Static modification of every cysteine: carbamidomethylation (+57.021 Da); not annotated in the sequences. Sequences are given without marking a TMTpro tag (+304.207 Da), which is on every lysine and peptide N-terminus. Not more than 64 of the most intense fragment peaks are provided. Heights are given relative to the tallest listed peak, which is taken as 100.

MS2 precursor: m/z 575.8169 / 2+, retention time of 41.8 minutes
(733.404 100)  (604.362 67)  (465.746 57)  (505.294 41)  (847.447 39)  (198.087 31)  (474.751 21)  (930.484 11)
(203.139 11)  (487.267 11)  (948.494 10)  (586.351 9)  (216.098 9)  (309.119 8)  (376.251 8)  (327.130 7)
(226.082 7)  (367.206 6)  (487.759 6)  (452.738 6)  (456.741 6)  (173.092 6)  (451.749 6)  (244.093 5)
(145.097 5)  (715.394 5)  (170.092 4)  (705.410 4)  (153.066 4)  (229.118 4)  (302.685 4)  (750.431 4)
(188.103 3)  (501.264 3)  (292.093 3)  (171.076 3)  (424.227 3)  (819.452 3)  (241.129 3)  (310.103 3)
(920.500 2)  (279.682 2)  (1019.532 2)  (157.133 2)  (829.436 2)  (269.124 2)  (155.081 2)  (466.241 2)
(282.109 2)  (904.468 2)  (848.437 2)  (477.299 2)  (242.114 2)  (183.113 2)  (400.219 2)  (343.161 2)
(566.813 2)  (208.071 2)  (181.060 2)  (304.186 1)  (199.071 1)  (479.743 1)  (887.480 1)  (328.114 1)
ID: AEVENTAL
Reliability: 99%
Close rivals: n/a
Mods: only the fixed ones; Elemental formula: C43[13C]7H84N10[15N]2O18; Error: -0.8 ppm; Explained intensity: 67%; Cleavages seen: 7 of 7; Organism: Mus musculus; Order not shown by the fragments: none
Interpreted peaks: 145.097 internal TA-CO | 155.081 internal TA-H2O | 173.092 internal TA | 188.103 internal NT-CO | 198.087 internal NT-H2O | 203.139 y2 | 216.098 internal NT | 226.082 internal EN-H2O | 229.118 internal EV | 244.093 internal EN | 304.186 y3 | 343.161 internal VEN | 376.251 b1 | 400.219 y4-H2O | 477.299 a2 | 505.294 b2 | 566.813 parent-H2O(2+) | 586.351 b3-H2O | 604.362 b3 | 705.410 a4 | 715.394 b4-H2O | 733.404 b4 | 819.452 a5 | 829.436 b5-H2O | 847.447 b5 | 920.500 a6 | 930.484 b6-H2O | 948.494 b6 | 1019.532 b7

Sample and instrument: The sample originates from Mus musculus. Conditions of this sample: extract: streptavidin-enriched biotinylated proteins; fraction: fraction 1. Proteins were proteolysed with trypsin. MS/MS fragmentation: HCD.